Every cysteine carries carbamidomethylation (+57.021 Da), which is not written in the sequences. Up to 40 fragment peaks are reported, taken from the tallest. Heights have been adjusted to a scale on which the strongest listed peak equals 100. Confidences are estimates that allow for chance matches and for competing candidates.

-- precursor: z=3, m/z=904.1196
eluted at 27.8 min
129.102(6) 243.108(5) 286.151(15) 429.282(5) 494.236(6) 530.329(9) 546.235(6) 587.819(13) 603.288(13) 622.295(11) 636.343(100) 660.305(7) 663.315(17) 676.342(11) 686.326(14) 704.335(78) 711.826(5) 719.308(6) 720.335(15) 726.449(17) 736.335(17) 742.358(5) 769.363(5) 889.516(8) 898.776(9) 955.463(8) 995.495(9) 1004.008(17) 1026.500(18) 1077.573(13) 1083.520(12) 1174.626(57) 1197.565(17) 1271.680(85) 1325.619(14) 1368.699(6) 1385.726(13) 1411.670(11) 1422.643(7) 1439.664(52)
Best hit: REPGYTPPGAGNQNPPGMYPVTGPKK (confidence 0.99)
Modifications: none; Elemental formula: C120H184N34O36S; Calculated mass: 2709.3333 Da; Matched intensity: 92%; Cleavages seen: 15 of 25; Organism: Homo sapiens; Precursor neutral mass: 2709.337 Da
Identified fragments:
129.102(6) [y1-H2O] 243.108(5) [int. NQ] 286.151(15) [b2] 429.282(5) [y4] 494.236(6) [int. PPGAGN] 530.329(9) [y5] 546.235(6) [int. PPGMY] 587.819(13) [y11^2] 603.288(13) [b5] 622.295(11) [?] 636.343(100) [y12^2] 660.305(7) [?] 663.315(17) [b13^2] 676.342(11) [a6] 686.326(14) [b6-H2O] 704.335(78) [b6] 711.826(5) [b14-NH3^2] 719.308(6) [?] 720.335(15) [b14^2] 726.449(17) [y7] 736.335(17) [?] 742.358(5) [?] 769.363(5) [?] 889.516(8) [y8] 898.776(9) [?] 955.463(8) [b9] 995.495(9) [y20-NH3^2] 1004.008(17) [y20^2] 1026.500(18) [b10] 1077.573(13) [y10] 1083.520(12) [b11] 1174.626(57) [y11] 1197.565(17) [b12] 1271.680(85) [y12] 1325.619(14) [b13] 1368.699(6) [y13-NH3] 1385.726(13) [y13] 1411.670(11) [a14] 1422.643(7) [b14-NH3] 1439.664(52) [b14]

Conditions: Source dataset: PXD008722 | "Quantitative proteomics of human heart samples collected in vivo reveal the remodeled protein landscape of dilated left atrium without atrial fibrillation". organism=Homo sapiens. Recorded for this sample: material: right atrium biopsy; clinical group: mitral valve regurgitation; fraction: 6. Cleaved with trypsin. For these measurements the instrument was Q Exactive and fragmentation was done by HCD.